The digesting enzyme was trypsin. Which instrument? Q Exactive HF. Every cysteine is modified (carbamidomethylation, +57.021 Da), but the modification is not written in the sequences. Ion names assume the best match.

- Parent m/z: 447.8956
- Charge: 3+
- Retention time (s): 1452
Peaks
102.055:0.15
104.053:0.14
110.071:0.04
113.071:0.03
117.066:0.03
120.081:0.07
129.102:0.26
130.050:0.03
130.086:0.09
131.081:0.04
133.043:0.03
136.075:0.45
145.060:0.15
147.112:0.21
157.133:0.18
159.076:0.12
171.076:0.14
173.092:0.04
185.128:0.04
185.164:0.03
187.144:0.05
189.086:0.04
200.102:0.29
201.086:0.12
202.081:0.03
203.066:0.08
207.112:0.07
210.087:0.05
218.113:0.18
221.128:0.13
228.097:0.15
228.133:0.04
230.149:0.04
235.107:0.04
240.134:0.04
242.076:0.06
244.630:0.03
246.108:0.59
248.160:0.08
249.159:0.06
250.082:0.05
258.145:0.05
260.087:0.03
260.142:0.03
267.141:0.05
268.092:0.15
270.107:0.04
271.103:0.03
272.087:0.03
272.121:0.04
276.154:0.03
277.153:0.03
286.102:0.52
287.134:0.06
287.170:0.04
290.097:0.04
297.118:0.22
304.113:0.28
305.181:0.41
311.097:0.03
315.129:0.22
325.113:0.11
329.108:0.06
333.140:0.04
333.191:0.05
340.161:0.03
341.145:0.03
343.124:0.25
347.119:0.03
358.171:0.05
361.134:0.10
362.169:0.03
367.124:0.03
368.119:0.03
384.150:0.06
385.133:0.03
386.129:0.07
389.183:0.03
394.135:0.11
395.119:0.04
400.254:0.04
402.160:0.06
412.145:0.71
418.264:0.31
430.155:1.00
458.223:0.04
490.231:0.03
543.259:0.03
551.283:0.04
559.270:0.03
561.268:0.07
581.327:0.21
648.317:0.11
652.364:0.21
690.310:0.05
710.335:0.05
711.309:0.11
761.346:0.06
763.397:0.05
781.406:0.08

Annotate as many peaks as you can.
- 147.112: y1 +K
- 248.160: y2 +T
- 305.181: y3 +G
- 418.264: y4 +L
- 581.327: y5 +Y
- 652.364: y6 +A
- 781.406: y7 +E
- 260.142: b2 +MK
- 389.183: b3 +E
- 490.231: b4 +T
- 561.268: b5 +A
- 690.310: b6 +E
- 761.346: b7 +A
- 129.102: y1-H2O
- 130.086: y1-NH3
- 230.149: y2-H2O
- 287.170: y3-H2O
- 400.254: y4-H2O
- 763.397: y7-H2O
- 543.259: b5-H2O
- 272.121: internal-AEA
- 102.055: immonium E
- 104.053: immonium M
- 136.075: immonium Y

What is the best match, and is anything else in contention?
- MKETAEAYLGTK: secure

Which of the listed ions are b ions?
b2, b3, b4, b5, b6 and b7.

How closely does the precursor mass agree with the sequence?
Calculation gives m/z 447.8955, hence an error of +0.3 ppm.